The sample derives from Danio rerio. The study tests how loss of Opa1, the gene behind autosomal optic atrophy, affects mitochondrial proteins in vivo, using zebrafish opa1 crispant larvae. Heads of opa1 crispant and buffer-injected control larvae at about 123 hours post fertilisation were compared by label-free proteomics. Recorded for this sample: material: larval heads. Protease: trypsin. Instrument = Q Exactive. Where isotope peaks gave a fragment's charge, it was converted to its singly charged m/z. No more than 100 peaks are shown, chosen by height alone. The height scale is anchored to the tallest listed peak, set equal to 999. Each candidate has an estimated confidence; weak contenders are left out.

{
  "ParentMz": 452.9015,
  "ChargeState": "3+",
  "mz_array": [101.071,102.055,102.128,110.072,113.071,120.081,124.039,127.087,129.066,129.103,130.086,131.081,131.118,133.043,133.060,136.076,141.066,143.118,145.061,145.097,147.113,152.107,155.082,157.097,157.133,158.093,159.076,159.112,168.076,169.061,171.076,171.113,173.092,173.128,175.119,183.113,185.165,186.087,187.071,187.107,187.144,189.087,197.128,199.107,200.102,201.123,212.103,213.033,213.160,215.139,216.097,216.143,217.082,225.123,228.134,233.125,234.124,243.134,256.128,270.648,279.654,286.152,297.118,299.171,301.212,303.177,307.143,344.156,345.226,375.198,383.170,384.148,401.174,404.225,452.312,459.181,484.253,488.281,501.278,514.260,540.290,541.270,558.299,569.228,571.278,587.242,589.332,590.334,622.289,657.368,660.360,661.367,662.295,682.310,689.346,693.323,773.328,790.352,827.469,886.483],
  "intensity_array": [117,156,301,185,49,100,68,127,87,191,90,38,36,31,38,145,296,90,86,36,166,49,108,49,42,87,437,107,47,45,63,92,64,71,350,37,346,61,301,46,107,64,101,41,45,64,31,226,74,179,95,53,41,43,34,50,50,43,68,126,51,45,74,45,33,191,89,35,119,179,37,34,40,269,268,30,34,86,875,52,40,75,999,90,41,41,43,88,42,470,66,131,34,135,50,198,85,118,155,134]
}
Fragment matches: y1 at 175.119; y3 at 303.177; y4 at 404.225; y5 at 501.278; y6 at 558.299; y6++ at 279.654; y7 at 657.368; y9 at 827.469; b2 at 187.071; b7 at 587.242; y1-NH3 at 158.093; y3-NH3 at 286.152; y5-NH3 at 484.253; y6-H2O at 540.290; y6-NH3 at 541.270; y6-H2O++ at 270.648; b2-H2O at 169.061; b5-H2O at 384.148; b7-H2O at 569.228; b8-H2O at 682.310; a2 at 159.076; internal GP-CO at 127.087; internal GA at 129.066; internal VG-CO at 129.103; internal GL-CO at 143.118; internal SG at 145.061; internal GP at 155.082; internal VG at 157.097; internal GL at 171.113; internal LV-CO at 185.165; internal QG at 186.087; internal ES-CO at 189.087; internal PT at 199.107; internal AQ at 200.102; internal LV at 213.160; internal SGA at 216.097; internal ES at 217.082; internal GPT at 256.128; internal QGL at 299.171; internal SGAQ at 344.156; immonium Q at 101.071; immonium E at 102.055
Top candidate: GESGAQGLVGPTGAR
Confidence in the match: confident, 99%
Mods: none; Precursor error: +2.5 ppm; Matched intensity: 57%; Neutral mass: 1355.683 Da; Order not shown by the fragments: G1-E2, S3-Q6, G13-A14